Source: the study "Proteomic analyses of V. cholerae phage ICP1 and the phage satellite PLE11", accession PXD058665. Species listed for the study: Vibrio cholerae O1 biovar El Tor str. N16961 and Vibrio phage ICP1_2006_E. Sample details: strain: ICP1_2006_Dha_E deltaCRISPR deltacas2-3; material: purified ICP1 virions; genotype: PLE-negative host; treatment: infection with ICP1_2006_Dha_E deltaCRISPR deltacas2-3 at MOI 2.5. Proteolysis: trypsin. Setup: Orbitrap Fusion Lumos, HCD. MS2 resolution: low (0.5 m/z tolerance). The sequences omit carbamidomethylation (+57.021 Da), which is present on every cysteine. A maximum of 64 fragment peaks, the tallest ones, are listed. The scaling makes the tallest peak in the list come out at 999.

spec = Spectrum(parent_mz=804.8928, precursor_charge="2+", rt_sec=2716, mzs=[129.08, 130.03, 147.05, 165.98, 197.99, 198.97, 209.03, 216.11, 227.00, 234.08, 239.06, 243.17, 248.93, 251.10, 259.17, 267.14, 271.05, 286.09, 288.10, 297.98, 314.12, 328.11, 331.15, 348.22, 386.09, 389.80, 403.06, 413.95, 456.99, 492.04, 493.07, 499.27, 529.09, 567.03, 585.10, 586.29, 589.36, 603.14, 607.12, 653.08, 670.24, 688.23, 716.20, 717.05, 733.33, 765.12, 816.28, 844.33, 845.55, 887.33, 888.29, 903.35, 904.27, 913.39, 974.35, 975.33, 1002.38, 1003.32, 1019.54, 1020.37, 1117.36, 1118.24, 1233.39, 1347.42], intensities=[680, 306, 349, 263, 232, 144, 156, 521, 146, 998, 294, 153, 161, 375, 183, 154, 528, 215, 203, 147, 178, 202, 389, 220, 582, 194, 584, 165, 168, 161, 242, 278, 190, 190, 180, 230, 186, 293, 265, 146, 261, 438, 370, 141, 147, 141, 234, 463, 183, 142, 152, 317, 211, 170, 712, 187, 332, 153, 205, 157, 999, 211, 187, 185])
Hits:
#1 MRDLSLQSAN[+0.9840]GSNSK (confidence 95%)
Theoretical neutral mass: 1607.7573 Da
Precursor error: +8.5 ppm
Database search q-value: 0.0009
Residues the ladder does not order: M1-R2, L4-S5, S8-A9, G11-S12
Identified fragments: 147.05 is y1 +K, 234.08 is y2 +S, 348.22 is y3 +N, 492.04 is y5 +GS, 607.12 is y6 +N[+0.9840], 765.12 is y8 +SA, 288.10 is b2 +MR, 403.06 is b3 +D, 603.14 is b5 +LS, 716.20 is b6 +L, 844.33 is b7 +Q, 1002.38 is b9 +SA, 1117.36 is b10 +N[+0.9840], 129.08 is y1-H2O, 271.05 is b2-NH3, 386.09 is b3-NH3, 499.27 is b4-NH3, 585.10 is b5-H2O, 586.29 is b5-NH3, 913.39 is b8-H2O, 816.28 is a7, 688.23 is a6 or b13^2, 717.05 is b6 M+1, 1003.32 is b9 M+1, 1118.24 is b10 M+1